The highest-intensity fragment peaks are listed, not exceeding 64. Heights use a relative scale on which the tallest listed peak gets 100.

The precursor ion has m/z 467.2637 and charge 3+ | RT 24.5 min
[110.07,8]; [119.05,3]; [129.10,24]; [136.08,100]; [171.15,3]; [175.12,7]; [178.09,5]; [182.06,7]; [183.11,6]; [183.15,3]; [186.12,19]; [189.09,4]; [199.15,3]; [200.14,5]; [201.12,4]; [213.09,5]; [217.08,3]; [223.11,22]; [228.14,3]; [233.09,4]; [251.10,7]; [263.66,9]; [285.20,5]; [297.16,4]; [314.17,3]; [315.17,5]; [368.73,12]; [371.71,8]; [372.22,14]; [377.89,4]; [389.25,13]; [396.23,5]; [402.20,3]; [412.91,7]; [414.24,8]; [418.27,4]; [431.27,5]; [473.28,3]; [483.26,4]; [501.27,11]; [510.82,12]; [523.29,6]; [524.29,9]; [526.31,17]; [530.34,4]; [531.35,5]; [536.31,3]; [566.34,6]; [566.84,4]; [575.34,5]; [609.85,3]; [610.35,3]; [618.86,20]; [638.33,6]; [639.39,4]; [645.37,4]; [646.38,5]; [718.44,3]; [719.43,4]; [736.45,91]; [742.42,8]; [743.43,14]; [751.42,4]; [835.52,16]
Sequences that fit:
1) YSEGKVPLHTLR 0.99
Formula: C63H102N18O18
Calculated monoisotopic mass: 1398.7619 Da
Error: +5.2 ppm
Matched intensity: 66%
Backbone bonds with an ion: 8 of 11
Neutral mass: 1398.769 Da
Residues the ladder does not order: G4-K5, P7-L8, T10-L11
Fragment matches:
- 110.07: imm H
- 136.08: imm Y
- 175.12: y1
- 186.12: y3-H2O++
- 189.09: int(SE-CO)
- 217.08: int(SE)
- 223.11: a2
- 233.09: b2-H2O
- 251.10: b2
- 263.66: y4++
- 285.20: int(GKV)
- 368.73: y6++
- 389.25: y3
- 402.20: int(SEGK)
- 412.91: y11+++
- 414.24: int(EGKV)
- 418.27: y7++
- 510.82: y9++
- 526.31: y4
- 566.34: y10-H2O++
- 575.34: y10++
- 609.85: y11-H2O++
- 610.35: y11-H2O++ isotope
- 618.86: y11++
- 718.44: y6-H2O
- 736.45: y6
- 835.52: y7

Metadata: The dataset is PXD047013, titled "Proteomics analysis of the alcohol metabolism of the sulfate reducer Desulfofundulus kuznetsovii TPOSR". Organism: Desulfofundulus sp. TPOSR. The protease here was trypsin. Instrument: Orbitrap Exploris 480 (fragmentation by HCD).